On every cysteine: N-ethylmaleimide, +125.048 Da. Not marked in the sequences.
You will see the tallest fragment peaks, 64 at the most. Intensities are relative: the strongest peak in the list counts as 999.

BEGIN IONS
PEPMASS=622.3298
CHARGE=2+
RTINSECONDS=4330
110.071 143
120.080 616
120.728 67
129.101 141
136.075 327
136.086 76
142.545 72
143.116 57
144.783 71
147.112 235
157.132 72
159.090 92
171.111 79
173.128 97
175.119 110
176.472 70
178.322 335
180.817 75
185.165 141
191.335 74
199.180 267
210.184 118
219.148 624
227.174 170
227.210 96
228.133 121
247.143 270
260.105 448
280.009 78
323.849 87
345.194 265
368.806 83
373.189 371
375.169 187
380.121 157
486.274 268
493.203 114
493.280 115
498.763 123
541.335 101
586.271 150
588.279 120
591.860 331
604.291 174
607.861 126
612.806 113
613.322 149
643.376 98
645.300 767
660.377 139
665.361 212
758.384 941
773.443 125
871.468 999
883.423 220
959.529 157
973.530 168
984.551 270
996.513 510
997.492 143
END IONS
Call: AGMIILGGGVCK [99%]
Modified residues: only the fixed ones
Formula: C54H94N14O15S2
Monoisotopic mass: 1242.6465 Da
Error: -1.1 ppm
Bond coverage: 7 of 11
Precursor neutral mass: 1242.645 Da
Order not shown by the fragments: A1-M3, G8-V10
Labelled peaks: {"129.10": "y1-H2O", "147.11": "y1", "228.13": "int(LGG)", "260.11": "b3", "345.19": "a4", "373.19": "b4", "375.17": "y2", "486.27": "b5", "588.28": "y5", "613.32": "precursor-H2O(2+)", "645.30": "y6", "758.38": "y7", "871.47": "y8", "984.55": "y9"}

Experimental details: Species listed for the study: Yarrowia lipolytica and Rhodotorula toruloides. Sample details: strain: IFO0880; material: cells; method: label-free data-dependent acquisition, Orbitrap Fusion Lumos. Digestion enzyme: trypsin. Acquired with HCD fragmentation.